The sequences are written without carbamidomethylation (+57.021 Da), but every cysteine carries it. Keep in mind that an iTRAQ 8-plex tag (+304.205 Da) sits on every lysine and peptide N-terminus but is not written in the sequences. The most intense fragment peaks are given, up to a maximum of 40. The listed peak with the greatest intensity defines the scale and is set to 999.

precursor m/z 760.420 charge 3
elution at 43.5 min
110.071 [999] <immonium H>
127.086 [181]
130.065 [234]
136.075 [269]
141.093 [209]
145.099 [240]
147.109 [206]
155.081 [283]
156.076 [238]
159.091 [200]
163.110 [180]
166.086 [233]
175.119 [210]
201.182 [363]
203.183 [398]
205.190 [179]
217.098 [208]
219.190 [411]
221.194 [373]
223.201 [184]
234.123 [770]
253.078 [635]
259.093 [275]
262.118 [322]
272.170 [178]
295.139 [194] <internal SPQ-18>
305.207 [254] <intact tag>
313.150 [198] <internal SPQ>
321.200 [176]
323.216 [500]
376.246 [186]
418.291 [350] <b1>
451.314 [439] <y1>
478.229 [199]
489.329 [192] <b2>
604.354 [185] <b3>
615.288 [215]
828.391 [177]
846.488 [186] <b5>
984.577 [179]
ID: IADLESPQHGDFTLK (60%)
Neutral mass: 2278.238 Da

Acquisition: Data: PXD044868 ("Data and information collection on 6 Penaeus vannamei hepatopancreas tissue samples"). The sample was obtained from Penaeus vannamei. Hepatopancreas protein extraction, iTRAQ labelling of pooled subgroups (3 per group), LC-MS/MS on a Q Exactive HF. Recorded for this sample: material: hepatopancreas; treatment: white spot syndrome virus infection; time: 12 h post infection. The peptides come from proteins digested with trypsin. The measurements were made on Q Exactive HF.